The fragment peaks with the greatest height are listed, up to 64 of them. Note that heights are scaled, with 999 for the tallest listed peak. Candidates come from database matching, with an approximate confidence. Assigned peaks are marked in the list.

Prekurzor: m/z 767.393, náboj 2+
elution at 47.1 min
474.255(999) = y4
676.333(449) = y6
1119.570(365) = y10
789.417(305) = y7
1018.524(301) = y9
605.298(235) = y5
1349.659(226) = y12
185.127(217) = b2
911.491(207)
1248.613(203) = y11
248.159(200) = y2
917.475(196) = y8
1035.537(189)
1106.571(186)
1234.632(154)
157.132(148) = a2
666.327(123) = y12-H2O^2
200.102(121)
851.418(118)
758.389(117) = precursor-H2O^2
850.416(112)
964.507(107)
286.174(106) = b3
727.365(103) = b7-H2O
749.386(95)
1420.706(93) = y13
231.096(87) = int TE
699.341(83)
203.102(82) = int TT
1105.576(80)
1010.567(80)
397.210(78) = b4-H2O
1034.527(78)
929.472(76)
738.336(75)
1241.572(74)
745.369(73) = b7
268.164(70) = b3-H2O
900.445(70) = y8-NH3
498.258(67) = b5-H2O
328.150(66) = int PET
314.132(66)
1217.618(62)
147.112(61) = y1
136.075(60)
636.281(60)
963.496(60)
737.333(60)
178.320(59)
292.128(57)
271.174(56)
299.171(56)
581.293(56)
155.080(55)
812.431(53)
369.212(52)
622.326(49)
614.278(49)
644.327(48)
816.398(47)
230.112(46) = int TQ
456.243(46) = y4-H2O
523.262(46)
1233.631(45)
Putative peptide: IATETTQIAMPETK
Estimated confidence: 99%
Other contenders: none
Chemical formula: C65H112N16O24S; Share of listed intensity explained: 64%

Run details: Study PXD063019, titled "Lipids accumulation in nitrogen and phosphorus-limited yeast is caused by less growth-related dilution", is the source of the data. The study's record names Yarrowia lipolytica and Rhodotorula toruloides. Experimental condition: strain: IFO0880; material: cells; method: label-free data-dependent acquisition, Orbitrap Fusion Lumos. Protease for the digest: trypsin. Which fragmentation method? HCD.